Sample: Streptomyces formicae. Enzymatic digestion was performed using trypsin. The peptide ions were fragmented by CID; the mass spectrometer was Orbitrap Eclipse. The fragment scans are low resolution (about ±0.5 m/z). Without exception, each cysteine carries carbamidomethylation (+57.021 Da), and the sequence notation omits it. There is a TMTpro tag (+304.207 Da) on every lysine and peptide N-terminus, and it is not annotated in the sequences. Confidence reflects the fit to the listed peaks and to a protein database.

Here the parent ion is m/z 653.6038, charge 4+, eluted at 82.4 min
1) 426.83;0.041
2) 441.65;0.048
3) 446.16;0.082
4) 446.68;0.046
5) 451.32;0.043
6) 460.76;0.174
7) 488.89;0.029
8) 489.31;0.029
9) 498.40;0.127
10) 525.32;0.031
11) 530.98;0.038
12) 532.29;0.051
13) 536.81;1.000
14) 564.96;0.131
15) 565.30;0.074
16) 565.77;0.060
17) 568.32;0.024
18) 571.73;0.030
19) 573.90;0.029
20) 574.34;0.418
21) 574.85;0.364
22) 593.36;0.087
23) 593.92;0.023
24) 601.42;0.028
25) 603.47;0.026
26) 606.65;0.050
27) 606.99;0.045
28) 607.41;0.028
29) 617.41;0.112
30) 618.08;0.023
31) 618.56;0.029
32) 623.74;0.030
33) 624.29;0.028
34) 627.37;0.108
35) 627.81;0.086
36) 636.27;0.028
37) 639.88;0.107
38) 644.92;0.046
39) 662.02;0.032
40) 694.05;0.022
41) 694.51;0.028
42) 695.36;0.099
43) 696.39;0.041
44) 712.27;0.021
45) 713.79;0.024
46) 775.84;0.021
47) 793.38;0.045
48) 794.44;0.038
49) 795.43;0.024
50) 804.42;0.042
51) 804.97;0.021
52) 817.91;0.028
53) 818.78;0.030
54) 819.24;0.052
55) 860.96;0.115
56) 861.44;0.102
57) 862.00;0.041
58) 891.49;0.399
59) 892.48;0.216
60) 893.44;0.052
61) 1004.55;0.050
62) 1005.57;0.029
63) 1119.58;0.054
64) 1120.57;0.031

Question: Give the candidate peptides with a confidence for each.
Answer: KDFADHGLDLPVYWGNR
Reliability: 99%
Other candidates: n/a

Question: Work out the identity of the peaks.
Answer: 536.81 b9+++ | 574.34 b10+++ | 891.49 y7 | 892.48 y7 13C | 498.40 b8+++ | 860.96 b10++ | 639.88 b12+++ | 695.36 y5 | 593.36 b5++ | 446.16 y7++ | 1119.58 y9 | 532.29 y4 | 1004.55 y8 | 804.42 b9++ | 696.39 y5 13C | 1120.57 y9 13C | 1005.57 y8 13C